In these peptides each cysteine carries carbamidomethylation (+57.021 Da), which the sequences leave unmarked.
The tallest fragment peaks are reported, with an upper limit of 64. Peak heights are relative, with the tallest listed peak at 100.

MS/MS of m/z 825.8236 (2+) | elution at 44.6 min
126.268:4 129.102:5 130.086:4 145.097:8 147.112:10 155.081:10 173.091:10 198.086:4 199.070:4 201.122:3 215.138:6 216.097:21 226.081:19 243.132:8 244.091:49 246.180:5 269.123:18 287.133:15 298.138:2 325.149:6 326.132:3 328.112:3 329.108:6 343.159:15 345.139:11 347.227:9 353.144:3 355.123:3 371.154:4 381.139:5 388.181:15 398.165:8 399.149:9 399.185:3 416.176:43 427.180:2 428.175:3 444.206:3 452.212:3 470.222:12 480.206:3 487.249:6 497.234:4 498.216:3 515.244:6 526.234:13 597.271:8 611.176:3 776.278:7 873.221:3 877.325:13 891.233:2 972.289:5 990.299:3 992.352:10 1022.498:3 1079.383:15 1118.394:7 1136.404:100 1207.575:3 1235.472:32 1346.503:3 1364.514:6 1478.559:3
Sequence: unassigned

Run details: The sample under study is from Mus musculus. The protease used was trypsin. The measurements used Q Exactive HF as the mass spectrometer and HCD for fragmentation.